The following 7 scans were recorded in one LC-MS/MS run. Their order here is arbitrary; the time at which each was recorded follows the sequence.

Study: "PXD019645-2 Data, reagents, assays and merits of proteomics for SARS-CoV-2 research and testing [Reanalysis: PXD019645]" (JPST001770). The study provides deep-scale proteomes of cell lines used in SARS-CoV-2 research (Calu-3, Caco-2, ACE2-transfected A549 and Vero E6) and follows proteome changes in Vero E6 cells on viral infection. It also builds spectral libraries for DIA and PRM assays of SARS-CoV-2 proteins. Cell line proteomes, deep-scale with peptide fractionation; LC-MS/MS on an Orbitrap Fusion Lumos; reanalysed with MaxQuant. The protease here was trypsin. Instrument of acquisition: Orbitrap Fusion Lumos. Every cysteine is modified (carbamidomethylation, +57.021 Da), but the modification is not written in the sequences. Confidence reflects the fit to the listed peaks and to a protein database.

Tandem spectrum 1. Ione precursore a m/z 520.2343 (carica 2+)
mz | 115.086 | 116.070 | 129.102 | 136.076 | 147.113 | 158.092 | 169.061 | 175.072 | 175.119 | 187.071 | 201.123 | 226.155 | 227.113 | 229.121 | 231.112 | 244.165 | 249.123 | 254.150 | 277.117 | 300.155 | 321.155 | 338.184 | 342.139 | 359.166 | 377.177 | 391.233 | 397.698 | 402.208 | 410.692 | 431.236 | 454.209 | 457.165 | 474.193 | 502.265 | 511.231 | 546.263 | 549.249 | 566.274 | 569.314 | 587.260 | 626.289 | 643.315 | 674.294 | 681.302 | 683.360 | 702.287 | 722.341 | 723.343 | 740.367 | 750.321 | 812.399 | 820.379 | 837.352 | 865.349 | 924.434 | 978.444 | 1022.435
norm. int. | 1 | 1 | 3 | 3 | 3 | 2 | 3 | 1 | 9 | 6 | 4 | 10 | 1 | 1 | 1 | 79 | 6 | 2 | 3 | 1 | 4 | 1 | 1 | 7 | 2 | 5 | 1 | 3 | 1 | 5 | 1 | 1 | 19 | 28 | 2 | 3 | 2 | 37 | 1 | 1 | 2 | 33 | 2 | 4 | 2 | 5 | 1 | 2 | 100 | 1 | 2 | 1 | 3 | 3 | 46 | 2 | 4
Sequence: DSRDPMYR
ID confidence: very strong
Fragment assignments:
175.119,y1 +R
338.184,y2 +Y
566.274,y4 +PM
681.302,y5 +D
924.434,y7 +SR
359.166,b3 +DSR
474.193,b4 +D
702.287,b6 +PM
865.349,b7 +Y
158.092,y1-17
321.155,y2-17
549.249,y4-17
820.379,y6-17
410.692,y6-17^2
454.209,y7-17^2
342.139,b3-17
457.165,b4-17
175.072,a2
674.294,a6
837.352,a7
511.231,p-18^2
136.076,immonium Y
RT (min): 4.4

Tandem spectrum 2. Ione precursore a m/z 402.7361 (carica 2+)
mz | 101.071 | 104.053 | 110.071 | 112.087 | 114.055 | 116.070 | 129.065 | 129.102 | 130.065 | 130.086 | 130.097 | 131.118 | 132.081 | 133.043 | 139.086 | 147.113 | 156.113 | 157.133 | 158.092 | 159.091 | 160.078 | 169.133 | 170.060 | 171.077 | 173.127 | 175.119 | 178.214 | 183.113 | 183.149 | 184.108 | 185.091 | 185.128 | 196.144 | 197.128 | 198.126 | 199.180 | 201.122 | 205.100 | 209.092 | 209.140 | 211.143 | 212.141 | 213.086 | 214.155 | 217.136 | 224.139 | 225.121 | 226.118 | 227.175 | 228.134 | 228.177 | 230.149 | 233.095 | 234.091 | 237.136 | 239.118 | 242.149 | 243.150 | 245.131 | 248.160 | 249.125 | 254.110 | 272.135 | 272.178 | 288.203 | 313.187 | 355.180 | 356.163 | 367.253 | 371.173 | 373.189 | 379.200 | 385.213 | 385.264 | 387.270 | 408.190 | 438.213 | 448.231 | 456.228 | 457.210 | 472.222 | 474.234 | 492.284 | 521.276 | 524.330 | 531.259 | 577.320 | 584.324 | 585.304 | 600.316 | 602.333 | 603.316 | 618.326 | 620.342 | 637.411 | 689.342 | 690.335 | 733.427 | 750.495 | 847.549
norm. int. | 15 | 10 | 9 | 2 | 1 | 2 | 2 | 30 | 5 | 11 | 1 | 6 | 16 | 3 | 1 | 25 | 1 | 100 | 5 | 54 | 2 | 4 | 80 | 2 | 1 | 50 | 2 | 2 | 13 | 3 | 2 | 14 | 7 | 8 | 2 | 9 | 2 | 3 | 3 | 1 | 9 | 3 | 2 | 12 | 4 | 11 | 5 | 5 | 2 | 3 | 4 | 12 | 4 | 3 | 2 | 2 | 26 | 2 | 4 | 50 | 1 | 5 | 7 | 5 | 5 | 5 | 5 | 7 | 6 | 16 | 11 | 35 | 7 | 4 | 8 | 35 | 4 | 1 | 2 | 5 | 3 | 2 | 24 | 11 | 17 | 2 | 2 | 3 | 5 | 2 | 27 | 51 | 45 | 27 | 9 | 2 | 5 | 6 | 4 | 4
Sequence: ALQLMTK
ID confidence: very strong
Fragment assignments:
147.113,y1 +K
248.160,y2 +T
379.200,y3 +M
492.284,y4 +L
620.342,y5 +Q
733.427,y6 +L
185.128,b2 +AL
313.187,b3 +Q
129.102,y1-18
130.086,y1-17
230.149,y2-18
602.333,y5-18
603.316,y5-17
157.133,a2
373.189,internal-QLM
474.234,internal-QLMT
101.071,immonium Q
104.053,immonium M
RT (min): 7.6

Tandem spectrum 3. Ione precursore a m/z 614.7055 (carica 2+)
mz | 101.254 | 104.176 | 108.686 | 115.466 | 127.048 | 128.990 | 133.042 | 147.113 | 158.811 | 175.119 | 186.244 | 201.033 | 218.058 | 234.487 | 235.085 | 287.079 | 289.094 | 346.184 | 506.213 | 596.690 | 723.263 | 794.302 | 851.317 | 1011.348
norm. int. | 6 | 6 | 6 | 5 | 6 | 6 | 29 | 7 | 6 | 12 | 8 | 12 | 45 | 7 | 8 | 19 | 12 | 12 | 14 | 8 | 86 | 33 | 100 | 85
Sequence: GCCGAGCCGNR
ID confidence: very strong
Fragment assignments:
175.119,y1 +R
346.184,y3 +GN
506.213,y4 +C
723.263,y6 +GC
794.302,y7 +A
851.317,y8 +G
1011.348,y9 +C
218.058,b2 +GC
289.094,internal-CGA
133.042,immonium C(cam)
RT (min): 2.4

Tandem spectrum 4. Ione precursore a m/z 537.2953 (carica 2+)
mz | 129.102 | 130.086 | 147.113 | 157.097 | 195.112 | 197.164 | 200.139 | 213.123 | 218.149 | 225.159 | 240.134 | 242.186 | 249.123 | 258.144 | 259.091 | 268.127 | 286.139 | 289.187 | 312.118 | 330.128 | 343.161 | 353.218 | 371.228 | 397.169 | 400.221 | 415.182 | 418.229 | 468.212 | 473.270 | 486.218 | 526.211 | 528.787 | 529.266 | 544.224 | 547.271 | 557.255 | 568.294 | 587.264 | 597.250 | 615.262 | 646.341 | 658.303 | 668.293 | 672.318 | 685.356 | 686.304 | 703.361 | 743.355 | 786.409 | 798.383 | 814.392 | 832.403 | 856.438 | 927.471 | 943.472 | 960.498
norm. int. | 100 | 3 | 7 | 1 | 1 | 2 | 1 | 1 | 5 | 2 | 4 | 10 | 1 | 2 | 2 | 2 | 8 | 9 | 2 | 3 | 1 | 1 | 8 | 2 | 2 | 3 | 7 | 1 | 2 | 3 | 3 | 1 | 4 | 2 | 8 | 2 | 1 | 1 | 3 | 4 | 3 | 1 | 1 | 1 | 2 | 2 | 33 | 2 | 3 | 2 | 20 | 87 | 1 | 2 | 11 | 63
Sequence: IKEGVEEAAK
ID confidence: very strong
Fragment assignments:
147.113,y1 +K
218.149,y2 +A
289.187,y3 +A
418.229,y4 +E
547.271,y5 +E
646.341,y6 +V
703.361,y7 +G
832.403,y8 +E
960.498,y9 +K
242.186,b2 +IK
371.228,b3 +E
856.438,b8
927.471,b9 +A
129.102,y1-18
130.086,y1-17
200.139,y2-18
400.221,y4-18
529.266,y5-18
685.356,y7-18
814.392,y8-18
943.472,y9-17
225.159,b2-17
353.218,b3-18
528.787,p-17^2
157.097,internal-GV
240.134,internal-KE-18
258.144,internal-KE
259.091,internal-EE
268.127,internal-EGV-18
286.139,internal-EGV
312.118,internal-EEA-18
330.128,internal-EEA
415.182,internal-EGVE
RT (min): 3.7

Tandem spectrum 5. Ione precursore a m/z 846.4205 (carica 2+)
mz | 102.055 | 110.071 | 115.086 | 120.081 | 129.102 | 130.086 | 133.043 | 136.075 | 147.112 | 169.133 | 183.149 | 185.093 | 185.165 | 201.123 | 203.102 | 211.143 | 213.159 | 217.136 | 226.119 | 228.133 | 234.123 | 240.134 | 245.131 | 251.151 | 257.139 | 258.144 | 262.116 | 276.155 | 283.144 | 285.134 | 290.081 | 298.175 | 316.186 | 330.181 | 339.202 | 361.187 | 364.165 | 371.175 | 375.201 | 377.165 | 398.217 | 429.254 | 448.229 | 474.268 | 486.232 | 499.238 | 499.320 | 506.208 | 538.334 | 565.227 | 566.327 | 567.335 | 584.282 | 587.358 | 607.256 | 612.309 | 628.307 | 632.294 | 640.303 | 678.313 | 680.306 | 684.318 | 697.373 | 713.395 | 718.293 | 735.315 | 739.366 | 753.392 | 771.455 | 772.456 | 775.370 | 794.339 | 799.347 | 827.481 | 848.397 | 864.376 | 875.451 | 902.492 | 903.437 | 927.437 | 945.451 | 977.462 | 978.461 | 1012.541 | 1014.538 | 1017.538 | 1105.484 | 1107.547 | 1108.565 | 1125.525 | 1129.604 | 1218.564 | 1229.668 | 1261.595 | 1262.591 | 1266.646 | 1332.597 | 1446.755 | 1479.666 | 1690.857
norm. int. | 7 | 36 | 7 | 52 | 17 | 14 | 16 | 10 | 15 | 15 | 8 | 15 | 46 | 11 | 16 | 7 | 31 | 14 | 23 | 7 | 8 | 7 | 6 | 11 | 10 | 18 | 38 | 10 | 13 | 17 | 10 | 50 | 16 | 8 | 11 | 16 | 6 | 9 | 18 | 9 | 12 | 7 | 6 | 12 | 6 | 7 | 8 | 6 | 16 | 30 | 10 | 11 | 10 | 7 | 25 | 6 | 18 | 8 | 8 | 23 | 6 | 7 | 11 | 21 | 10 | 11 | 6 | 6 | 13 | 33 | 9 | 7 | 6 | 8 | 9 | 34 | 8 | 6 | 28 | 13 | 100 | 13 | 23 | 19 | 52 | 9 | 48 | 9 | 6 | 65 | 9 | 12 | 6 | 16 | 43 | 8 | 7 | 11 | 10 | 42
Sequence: IVFNLCPLQTEDDK
ID confidence: very strong
Fragment assignments:
147.112,y1 +K
377.165,y3 +DD
506.208,y4 +E
607.256,y5 +T
735.315,y6 +Q
848.397,y7 +L
945.451,y8 +P
1105.484,y9 +C
1218.564,y10 +L
1332.597,y11 +N
1479.666,y12 +F
213.159,b2 +IV
474.268,b4 +FN
587.358,b5 +L
129.102,y1-18
130.086,y1-17
718.293,y6-17
927.437,y8-18
185.165,a2
339.202,internal-PLQ
361.187,internal-VFN
371.175,internal-LCP
375.201,internal-FNL
684.318,internal-PLQTED
102.055,immonium E
120.081,immonium F
133.043,immonium C(cam)
RT (min): 13.7

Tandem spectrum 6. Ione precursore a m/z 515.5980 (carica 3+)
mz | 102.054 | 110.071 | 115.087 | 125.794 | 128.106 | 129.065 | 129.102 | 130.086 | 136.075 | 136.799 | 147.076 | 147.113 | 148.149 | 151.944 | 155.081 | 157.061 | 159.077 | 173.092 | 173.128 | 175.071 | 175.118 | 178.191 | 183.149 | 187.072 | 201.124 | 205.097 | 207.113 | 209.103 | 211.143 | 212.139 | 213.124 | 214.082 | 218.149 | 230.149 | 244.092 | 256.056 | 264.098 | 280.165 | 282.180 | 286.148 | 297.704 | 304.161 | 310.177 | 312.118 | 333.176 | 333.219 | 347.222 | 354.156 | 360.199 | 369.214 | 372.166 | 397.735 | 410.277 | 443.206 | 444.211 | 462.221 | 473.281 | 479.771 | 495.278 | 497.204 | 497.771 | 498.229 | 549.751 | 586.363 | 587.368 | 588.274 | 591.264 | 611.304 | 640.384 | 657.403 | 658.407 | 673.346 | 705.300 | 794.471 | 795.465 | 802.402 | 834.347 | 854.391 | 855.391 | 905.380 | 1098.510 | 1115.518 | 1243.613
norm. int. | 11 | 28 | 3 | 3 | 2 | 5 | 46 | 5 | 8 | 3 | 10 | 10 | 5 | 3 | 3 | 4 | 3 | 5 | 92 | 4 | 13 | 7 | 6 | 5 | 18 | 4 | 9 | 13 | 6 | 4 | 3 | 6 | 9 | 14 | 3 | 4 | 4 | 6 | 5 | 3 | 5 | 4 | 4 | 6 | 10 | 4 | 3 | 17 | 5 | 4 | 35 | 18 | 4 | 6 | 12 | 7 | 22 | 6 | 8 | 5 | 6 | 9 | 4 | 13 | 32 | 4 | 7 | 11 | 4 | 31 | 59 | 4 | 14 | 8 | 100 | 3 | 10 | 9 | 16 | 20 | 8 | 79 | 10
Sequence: SLTKPLAENEEGEK
ID confidence: very strong
Fragment assignments:
147.113,y1 +K
333.176,y3 +GE
462.221,y4 +E
591.264,y5 +E
705.300,y6 +N
834.347,y7 +E
905.380,y8 +A
1115.518,y10 +PL
1243.613,y11 +K
201.124,b2 +SL
129.102,y1-18
130.086,y1-17
444.211,y4-18
1098.510,y10-17
549.751,y10-17^2
347.222,b7-18^2
173.128,a2
282.180,internal-PLA
410.277,internal-KPLA
102.054,immonium E
RT (min): 5.4

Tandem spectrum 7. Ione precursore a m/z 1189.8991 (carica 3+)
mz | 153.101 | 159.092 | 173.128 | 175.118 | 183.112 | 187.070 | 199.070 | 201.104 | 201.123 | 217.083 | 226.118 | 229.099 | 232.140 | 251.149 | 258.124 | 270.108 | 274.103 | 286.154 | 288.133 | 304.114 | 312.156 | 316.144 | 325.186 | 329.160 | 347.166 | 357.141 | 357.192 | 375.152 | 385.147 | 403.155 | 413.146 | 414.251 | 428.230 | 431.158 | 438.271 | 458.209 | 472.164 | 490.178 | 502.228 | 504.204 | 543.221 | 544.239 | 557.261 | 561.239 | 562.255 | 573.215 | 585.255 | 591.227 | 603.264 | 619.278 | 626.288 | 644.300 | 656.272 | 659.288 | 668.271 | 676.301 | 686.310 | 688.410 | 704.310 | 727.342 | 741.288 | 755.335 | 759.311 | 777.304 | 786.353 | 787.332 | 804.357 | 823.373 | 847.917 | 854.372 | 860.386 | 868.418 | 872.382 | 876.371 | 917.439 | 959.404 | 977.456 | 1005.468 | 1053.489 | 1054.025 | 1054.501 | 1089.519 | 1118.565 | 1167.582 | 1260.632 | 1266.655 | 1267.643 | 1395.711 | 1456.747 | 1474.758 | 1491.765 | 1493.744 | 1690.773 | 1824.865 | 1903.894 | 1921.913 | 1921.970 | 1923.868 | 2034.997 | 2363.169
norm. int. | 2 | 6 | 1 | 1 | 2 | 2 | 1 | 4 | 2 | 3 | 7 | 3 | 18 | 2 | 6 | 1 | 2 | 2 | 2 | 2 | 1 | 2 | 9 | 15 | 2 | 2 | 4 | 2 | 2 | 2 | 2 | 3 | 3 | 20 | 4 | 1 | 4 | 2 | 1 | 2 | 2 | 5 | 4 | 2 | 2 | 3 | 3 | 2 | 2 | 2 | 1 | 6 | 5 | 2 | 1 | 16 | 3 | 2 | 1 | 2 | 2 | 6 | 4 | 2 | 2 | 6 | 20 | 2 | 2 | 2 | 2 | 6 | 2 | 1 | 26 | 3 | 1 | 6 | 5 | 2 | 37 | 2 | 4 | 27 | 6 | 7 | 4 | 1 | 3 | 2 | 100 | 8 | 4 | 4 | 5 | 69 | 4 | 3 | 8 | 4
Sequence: LSESGETWSEVWAAIPMSDPQVLHLQGGSQDGR
ID confidence: very strong
Fragment assignments:
175.118,y1 +R
232.140,y2 +G
347.166,y3 +D
562.255,y5 +SQ
619.278,y6 +G
676.301,y7 +G
804.357,y8 +Q
917.439,y9 +L
1054.501,y10 +H
1167.582,y11 +L
1266.655,y12 +V
1491.765,y14 +PQ
1824.865,y17 +MSD
1921.913,y18 +P
2034.997,y19 +I
2363.169,y22 +WAA
201.123,b2 +LS
603.264,b6
704.310,b7 +T
329.160,y3-18
544.239,y5-18
786.353,y8-18
787.332,y8-17
1903.894,y18-18
183.112,b2-18
312.156,b3-18
585.255,b6-18
872.382,b8-18
959.404,b9-18
173.128,a2
187.070,internal-GE
199.070,internal-SE-18
201.104,internal-PM-28
217.083,internal-SE
226.118,internal-PQ
229.099,internal-PM
251.149,internal-LH
258.124,internal-WA
274.103,internal-ESG
286.154,internal-VW
288.133,internal-TW
304.114,internal-SES
325.186,internal-PQV
357.192,internal-VWA
375.152,internal-SGET
428.230,internal-VWAA
431.158,internal-PMSD
438.271,internal-PQVL
502.228,internal-WSEV
504.204,internal-ETWS
656.272,internal-PMSDPQ
688.410,internal-PQVLHL
159.092,immonium W
RT (min): 16.3